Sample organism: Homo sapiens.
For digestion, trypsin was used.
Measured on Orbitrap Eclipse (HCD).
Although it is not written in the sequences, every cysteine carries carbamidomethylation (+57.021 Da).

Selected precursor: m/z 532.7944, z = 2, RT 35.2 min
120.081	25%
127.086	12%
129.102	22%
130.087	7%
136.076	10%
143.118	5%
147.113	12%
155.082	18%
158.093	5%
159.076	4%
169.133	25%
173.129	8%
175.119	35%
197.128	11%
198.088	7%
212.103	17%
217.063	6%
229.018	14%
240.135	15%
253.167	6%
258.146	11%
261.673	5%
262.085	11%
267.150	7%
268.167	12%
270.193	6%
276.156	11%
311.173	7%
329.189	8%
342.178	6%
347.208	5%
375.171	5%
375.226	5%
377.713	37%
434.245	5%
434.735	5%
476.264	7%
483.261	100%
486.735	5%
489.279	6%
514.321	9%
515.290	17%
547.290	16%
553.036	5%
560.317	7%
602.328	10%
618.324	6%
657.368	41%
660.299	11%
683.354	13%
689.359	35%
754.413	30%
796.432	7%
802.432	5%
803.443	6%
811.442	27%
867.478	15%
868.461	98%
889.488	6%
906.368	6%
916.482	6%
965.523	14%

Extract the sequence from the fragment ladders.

Neutral mass 1063.574 Da (precursor m/z 532.7944, 2+).

y ions read from the C-terminal end; the starting point is water plus a proton (19.018):
y1 175.119: +156.101 = R
y(n) 489.279: +314.160 = possibly K + W (order not shown)
y(n) 560.317: +71.038 = A
y(n) 657.368: +97.051 = P
y(n) 754.413: +97.045 = P
y(n) 811.442: +57.029 = G
y(n) 868.461: +57.019 = G
y(n) 965.523: +97.062 = P
Beyond the last y ion, up to the whole peptide (MH+): 99.06 = V

b ladder, read from the N-terminal end, beginning with a proton (1.007):
b2 197.128: +196.121 = possibly P + V (order not shown)
b(n) 311.173: +114.045 = tentatively N, or G + G

Result: VPGGPPA<314.160>R, incomplete where a mass is shown.

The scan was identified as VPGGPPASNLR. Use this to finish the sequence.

314.160 Da is SNL, whose residues add up to 314.159.
Whole peptide: calculated 1063.577 Da, measured 1063.574.

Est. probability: 0.99
Marked peaks: int PG-CO 127.086, int PG 155.082, y1-NH3 158.093, int AS 159.076, a2 169.133, y1 175.119, b2 197.128, int PGG 212.103, y2-H2O 270.193, b4 311.173, y6^2+ 329.189, y7^2+ 377.713, y9^2+ 434.735, y10^2+ 483.261, y4 489.279, y5 560.317, y6 657.368, y7 754.413, y8 811.442, y9 868.461, y10 965.523